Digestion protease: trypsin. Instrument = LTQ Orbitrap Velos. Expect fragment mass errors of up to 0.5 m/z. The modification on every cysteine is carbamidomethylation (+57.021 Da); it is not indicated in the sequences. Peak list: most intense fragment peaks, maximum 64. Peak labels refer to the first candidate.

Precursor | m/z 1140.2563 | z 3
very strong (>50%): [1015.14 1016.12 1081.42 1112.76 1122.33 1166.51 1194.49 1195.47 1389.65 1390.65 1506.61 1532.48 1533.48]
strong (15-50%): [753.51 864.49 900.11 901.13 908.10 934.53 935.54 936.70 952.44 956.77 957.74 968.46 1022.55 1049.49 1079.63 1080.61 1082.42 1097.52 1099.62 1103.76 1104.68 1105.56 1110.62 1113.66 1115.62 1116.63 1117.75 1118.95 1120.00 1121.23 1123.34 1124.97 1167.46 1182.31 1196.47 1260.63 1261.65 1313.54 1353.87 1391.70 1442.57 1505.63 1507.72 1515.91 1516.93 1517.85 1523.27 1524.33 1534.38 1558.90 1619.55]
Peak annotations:
m/z 753.51: y13++
m/z 864.49: b18++
m/z 900.11: b19++
m/z 934.53: b10
m/z 935.54: b10 isotope
m/z 952.44: y8
m/z 956.77: b20++
m/z 1015.14: y18++
m/z 1079.63: y19++
m/z 1081.42: y9
m/z 1082.42: y9 isotope
m/z 1112.76: b23++
m/z 1194.49: y10
m/z 1260.63: b14
m/z 1261.65: b14 isotope
m/z 1389.65: b15
m/z 1390.65: b15 isotope
m/z 1505.63: y13
m/z 1506.61: y13 isotope
m/z 1619.55: y14
Best match: NVHLSGGVGIGGVLEPLQANPTIIEDNCFIGAR picked at isotope +1, probable, 90%
Elemental formula: C149H241N43O47S
Calculated mass: 3416.7511 Da
Bond coverage: 9 of 32
Precursor neutral mass: 3417.747 Da (M+1 peak)